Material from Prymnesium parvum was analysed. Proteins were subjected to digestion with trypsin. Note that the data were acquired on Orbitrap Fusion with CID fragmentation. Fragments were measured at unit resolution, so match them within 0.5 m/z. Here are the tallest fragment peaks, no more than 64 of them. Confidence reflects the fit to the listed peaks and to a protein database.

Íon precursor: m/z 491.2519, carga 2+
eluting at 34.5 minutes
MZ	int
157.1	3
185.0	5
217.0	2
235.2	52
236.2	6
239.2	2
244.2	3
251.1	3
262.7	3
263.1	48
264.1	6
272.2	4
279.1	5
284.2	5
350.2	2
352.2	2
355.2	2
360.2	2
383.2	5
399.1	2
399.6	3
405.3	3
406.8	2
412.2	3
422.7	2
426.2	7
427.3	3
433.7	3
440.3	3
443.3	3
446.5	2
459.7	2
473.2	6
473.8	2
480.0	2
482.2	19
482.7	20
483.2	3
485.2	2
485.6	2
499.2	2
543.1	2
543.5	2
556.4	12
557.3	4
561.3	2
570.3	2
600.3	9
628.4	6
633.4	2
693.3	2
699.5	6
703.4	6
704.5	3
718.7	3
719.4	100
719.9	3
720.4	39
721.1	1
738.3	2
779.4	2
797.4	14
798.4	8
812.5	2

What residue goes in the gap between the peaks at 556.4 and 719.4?
Gap: 163.0 | Match: tyrosine (Y) | Residue mass: 163.1

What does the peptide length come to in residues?
Residues: 9.

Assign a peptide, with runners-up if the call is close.
YVYGSPAPK, probability 95%

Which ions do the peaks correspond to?
y7 (719.4) | a2 (235.2) | b2 (263.1) | y6 (556.4) | b3 (426.2) | y6 M+1 (557.3) | y2 (244.2) | y4 (412.2) | b5 (570.3)

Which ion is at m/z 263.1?
The ion b2 gives the peak at m/z 263.1; it corresponds to the first 2 residues (YV), charge 1+.

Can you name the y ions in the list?
y2, y4, y6 and y7.

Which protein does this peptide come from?
VOC domain-containing protein (AB1Y20_006655, A0AB34IZ03), residues 271 to 279.

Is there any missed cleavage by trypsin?
Zero missed sites.